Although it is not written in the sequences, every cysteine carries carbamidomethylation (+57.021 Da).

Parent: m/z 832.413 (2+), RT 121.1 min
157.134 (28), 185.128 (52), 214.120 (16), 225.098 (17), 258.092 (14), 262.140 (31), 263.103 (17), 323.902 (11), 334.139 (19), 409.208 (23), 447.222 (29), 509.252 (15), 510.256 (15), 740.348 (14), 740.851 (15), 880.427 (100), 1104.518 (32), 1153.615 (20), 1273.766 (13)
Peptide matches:
1. IAFDISHPCLTFDK (very high, 99%)
Elemental formula: C76H114N18O22S
Cleavages seen: 8 of 13
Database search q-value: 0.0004
Protein match: Enzyme (Rmet_4770, Q1LDZ4)
Protein positions: 389-402
Taxon: Cupriavidus metallidurans
Neutral mass: 1662.811 Da
Peptide ends: one end was not made by the enzyme
Annotated peaks: 262.14 is y2 +DK; 409.21 is y3 +F; 510.26 is y4 +T; 880.43 is y7 +PCL; 509.25 is y8 2+ +H; 1104.52 is y9 +S; 740.35 is y12 2+ +FDI; 185.13 is b2 +IA; 447.22 is b4 +FD; 157.13 is a2; 225.10 is int(SH); 258.09 is int(PC); 263.10 is int(FD); 334.14 is int(AFD); 740.85 is y12 2+ isotope

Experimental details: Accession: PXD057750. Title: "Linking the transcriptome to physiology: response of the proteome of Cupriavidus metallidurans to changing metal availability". In terms of species, the sample is from Cupriavidus metallidurans CH34. The sample: medium: Tris-buffered mineral salt medium with sodium gluconate. The protein sample was treated with trypsin for digestion. How were the spectra acquired? On Orbitrap Exploris 480, using HCD.